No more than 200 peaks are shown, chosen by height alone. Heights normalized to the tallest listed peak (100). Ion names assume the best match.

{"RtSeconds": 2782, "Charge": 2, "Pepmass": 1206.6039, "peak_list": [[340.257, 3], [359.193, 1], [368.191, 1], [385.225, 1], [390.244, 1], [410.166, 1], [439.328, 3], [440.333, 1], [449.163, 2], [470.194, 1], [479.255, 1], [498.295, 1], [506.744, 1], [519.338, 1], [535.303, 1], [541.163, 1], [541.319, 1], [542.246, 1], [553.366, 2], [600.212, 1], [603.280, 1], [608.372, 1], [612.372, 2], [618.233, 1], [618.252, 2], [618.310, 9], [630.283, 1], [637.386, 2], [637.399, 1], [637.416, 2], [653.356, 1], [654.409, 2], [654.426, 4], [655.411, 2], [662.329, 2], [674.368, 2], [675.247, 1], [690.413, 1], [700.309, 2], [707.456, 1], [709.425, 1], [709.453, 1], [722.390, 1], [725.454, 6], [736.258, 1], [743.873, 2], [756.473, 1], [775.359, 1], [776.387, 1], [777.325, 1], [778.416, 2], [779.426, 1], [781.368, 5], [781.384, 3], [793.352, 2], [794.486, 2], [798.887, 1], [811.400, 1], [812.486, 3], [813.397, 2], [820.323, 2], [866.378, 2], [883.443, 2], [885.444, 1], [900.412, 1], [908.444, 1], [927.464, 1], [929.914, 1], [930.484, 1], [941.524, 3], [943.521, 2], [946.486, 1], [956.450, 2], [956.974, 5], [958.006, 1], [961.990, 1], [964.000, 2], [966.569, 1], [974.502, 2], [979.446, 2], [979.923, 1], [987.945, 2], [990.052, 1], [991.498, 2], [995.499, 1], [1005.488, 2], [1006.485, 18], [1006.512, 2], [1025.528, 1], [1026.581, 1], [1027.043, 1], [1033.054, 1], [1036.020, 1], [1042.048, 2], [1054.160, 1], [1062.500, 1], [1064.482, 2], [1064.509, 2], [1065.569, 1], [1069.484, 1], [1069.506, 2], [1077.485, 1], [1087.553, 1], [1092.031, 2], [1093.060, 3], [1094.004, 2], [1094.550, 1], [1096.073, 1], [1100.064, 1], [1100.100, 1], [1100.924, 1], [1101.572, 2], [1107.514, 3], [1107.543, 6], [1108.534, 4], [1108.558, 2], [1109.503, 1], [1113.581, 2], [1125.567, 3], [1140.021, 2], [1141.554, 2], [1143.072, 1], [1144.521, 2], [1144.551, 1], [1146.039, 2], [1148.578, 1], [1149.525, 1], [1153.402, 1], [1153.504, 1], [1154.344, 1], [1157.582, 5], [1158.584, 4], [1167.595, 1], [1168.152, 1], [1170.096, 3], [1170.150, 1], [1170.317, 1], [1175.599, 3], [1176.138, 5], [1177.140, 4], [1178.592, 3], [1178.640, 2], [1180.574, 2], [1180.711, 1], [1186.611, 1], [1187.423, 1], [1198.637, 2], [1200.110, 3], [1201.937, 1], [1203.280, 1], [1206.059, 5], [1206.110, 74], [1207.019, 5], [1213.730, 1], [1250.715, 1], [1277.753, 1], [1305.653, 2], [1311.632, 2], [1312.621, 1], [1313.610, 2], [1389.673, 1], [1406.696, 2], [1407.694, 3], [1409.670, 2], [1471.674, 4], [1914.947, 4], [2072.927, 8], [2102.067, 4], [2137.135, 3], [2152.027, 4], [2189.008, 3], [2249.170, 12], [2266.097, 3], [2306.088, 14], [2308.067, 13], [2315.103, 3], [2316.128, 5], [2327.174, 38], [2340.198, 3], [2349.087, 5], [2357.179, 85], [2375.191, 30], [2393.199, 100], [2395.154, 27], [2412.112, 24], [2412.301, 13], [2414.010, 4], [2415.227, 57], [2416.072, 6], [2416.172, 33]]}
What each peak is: 618.31 = y5 | 781.37 = y6 +Y | 1006.49 = y8 +PQ | 1107.54 = y9 +T | 1311.63 = y11 +GF | 1471.67 = y12 +C[Carbamidomethyl] | 2072.93 = y18 | 340.26 = b3 +ILI | 439.33 = b4 +V | 553.37 = b5 +N | 654.43 = b6 +T | 725.45 = b7 +A | 812.49 = b8 +S | 941.52 = b9 +E | 1101.57 = b10 +C[Carbamidomethyl] | 1305.65 = b12 +GF | 1406.70 = b13 +T | 2266.10 = b20 | 637.39 = b6-NH3 | 707.46 = b7-H2O | 794.49 = b8-H2O | 1141.55 = b11-NH3 | 1389.67 = b13-NH3 | 440.33 = b4 M+1 | 1407.69 = b13 M+1
Sequences that fit:
1. ILIVNTASEC[Carbamidomethyl]GFTPQYNDLEK: 90%
Modifications: carbamidomethylation on C10
Molecular formula: C106H166N26O36S
Monoisotopic mass: 2411.1679 Da
Matched intensity: 11%
Source protein: Glutathione peroxidase (D1632_11630, A0A3M7L8D3)
Taxon: Chryseobacterium nematophagum
Measured neutral mass: 2411.193 Da
Residues the ladder does not order: G11-F12, P14-Q15, N17-E20

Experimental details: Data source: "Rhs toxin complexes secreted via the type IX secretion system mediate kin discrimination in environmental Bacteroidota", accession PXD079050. Origin (species): Chryseobacterium nematophagum. Conditions of this sample: material: culture supernatant (secreted proteins); time: overnight culture; extract: TCA precipitation. Protease for the digest: trypsin. Data acquired on timsTOF HT.